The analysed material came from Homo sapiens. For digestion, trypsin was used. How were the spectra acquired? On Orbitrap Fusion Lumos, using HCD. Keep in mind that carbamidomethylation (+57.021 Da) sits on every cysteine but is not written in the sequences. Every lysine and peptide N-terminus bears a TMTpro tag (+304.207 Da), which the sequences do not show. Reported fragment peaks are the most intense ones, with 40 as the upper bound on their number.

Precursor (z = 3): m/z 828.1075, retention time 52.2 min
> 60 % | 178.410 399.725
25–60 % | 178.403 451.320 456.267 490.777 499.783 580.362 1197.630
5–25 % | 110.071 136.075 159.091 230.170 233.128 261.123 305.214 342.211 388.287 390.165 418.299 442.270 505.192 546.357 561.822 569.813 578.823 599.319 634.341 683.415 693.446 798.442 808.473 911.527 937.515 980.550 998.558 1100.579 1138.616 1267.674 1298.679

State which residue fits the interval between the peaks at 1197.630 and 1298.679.
They sit 101.049 apart, and that matches threonine (T) (residue mass 101.048).

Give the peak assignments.
mz,ion
110.071,imm H
136.075,imm Y
159.091,imm W
233.128,int PY-CO
261.123,int PY
305.214,intact tag
342.211,b3 2+
390.165,int PYE
399.725,b4 2+
418.299,b1
451.320,y1
456.267,b5 2+
490.777,b6-H2O 2+
499.783,b6 2+
505.192,int PYED
546.357,b2
580.362,y2
599.319,y7 2+
634.341,b8-H2O 2+
683.415,b3
693.446,y3
798.442,b4
808.473,y4
911.527,b5
937.515,y5
980.550,b6-H2O
998.558,b6
1100.579,y6
1197.630,y7
1267.674,b8-H2O
1298.679,y8

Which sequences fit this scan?
#1 LQHDLSWTPYEDIEK | 0.99

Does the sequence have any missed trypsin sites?
None.

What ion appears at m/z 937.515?
The identity of the m/z 937.515 peak is y5: the last 5 residues (EDIEK), charge 1+.

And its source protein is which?
Uncharacterized protein C1orf50 (C1orf50, Q9BV19), residues 154 to 168.

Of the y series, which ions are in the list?
y1, y2, y3, y4, y5, y6, y7 and y8.